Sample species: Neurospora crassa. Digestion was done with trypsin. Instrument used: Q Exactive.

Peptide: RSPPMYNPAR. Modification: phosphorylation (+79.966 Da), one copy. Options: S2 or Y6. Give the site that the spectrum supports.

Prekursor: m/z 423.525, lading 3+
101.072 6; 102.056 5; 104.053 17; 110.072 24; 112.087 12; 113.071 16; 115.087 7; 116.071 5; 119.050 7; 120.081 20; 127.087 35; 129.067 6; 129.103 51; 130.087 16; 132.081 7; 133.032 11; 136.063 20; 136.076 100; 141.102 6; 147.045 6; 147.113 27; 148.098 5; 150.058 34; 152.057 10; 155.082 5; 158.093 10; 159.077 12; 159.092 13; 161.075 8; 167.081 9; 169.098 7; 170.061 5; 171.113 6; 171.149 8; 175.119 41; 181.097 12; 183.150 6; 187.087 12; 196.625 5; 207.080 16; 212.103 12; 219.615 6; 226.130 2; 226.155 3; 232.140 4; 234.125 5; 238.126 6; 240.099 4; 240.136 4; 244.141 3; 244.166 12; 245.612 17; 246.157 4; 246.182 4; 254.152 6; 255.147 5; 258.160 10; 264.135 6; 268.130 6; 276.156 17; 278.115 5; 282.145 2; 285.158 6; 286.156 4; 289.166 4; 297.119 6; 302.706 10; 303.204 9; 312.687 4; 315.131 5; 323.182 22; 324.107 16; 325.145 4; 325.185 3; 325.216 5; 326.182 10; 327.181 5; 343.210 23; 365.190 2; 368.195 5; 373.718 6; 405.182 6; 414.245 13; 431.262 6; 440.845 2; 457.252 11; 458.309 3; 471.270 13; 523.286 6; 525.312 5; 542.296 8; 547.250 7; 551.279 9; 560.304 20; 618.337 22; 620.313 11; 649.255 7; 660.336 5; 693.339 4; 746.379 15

The peptide is RS(+79.97)PPMYNPAR, with the modification on S2. Agreement with b2 at 324.107, y5 at 620.313 and b5 at 649.255 is found for S2 but not for Y6.

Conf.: confident
What each peak is:
| m/z | ion |
|---|---|
| 136.076 | imm Y |
| 175.119 | y1 |
| 343.210 | y3 |
| 323.182 | b3-H3PO4 |
| 104.053 | imm M |
| 324.107 | b2 |
| 112.087 | imm R-NH3 |
| 620.313 | y5 |
| 457.252 | y4 |
| 158.093 | y1-NH3 |
| 326.182 | y3-NH3 |
| 551.279 | b5-H3PO4 |
| 649.255 | b5 |
| 246.157 | y2 |
| 226.130 | b2-H3PO4 |